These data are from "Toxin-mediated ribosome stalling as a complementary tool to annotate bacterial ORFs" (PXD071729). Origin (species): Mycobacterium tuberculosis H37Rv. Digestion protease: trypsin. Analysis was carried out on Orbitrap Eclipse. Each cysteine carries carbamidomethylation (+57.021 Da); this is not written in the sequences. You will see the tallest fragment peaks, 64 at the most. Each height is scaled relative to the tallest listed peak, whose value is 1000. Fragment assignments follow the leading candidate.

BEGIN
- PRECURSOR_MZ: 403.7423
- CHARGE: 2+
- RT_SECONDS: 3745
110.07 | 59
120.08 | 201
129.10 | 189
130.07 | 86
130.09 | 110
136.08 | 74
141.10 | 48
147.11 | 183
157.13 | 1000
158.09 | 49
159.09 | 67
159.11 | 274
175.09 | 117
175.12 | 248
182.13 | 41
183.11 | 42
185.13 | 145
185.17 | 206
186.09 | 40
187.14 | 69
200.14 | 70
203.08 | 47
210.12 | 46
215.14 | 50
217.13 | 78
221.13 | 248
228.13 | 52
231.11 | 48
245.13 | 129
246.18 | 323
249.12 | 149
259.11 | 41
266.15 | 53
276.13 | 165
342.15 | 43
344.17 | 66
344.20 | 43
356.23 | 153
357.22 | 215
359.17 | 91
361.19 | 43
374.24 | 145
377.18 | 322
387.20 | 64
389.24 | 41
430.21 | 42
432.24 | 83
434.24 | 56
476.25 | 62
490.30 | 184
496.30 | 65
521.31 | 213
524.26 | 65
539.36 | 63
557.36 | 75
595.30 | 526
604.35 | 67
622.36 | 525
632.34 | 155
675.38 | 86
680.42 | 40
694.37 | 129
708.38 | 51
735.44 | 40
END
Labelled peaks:
y1: 147.11
y2: 246.18
y3: 374.24
y4: 521.31
y5: 622.36
y6: 735.44
b2: 185.13
y1-H2O: 129.10
y1-NH3: 130.09
y3-H2O: 356.23
y3-NH3: 357.22
y5-H2O: 604.35
a2: 157.13
int. TFQ-H2O: 359.17
int. TFQ: 377.18
int. TFQV: 476.25
imm F: 120.08
Proposed peptide: ALTFQVK
Reliability: 99%
Calculated mass: 805.4698 Da | Precursor error: +0.3 ppm | Intensity explained: 47% | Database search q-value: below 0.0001 | From protein: Trehalose import ATP-binding protein SugC (sugC, P9WQI3) | Residues: 301-307 | Residues whose order the peaks leave open: none